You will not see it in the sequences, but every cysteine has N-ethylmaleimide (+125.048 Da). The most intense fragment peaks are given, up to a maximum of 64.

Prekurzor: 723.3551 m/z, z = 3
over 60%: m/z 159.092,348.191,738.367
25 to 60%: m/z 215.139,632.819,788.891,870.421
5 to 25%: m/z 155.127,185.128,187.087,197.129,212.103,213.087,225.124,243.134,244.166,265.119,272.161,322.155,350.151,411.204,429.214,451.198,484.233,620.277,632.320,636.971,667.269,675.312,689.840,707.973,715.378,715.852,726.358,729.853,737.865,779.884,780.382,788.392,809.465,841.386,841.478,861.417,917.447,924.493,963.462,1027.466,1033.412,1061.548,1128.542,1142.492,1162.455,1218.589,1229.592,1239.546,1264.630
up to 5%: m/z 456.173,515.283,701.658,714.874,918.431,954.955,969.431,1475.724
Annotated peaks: immonium W = 159.09; y1 = 185.13; int(PN) = 212.10; int(DP) = 213.09; a2 = 215.14; b2-H2O = 225.12; b2 = 243.13; int(YT) = 265.12; int(WY-CO) = 322.16; y2 = 348.19; int(WY) = 350.15; b3-H2O = 411.20; b3 = 429.21; int(WYT) = 451.20; int(PNED) = 456.17; y10++ = 632.82; int(PNPNED) = 667.27; b5-H2O = 675.31; y11++ = 689.84; y12-NH3++ = 729.85; y12++ = 738.37; y13-H2O++ = 779.88; y13-NH3++ = 780.38; y13++ = 788.89; y6 = 809.47; y14-H2O++ = 861.42; y14++ = 870.42; y7 = 924.49; y15-NH3++ = 954.96; y15++ = 963.46; y10 = 1264.63; y12 = 1475.72
Peptide candidates: {"ELWYTPNPNEDPIK(+8.01)DYR(+10.01)": 0.99}
Modified residues: a heavy SILAC label on K14 and a heavy SILAC label on R17
Calculated monoisotopic mass: 2167.0341 Da
Precursor mass error: +4.3 ppm
Share of listed intensity explained: 72%
Backbone bonds with an ion: 10 of 16
Observed mass: 2167.043 Da

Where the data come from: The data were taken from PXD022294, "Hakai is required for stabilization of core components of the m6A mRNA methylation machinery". In terms of species, the sample is from Drosophila melanogaster. Sample conditions: strain: S2R+; material: cells; silac mix: Hakai knockdown (heavy) vs lacZ control knockdown (light), forward. The proteins underwent trypsin digestion. The measurements used Q Exactive Plus as the mass spectrometer and HCD for fragmentation.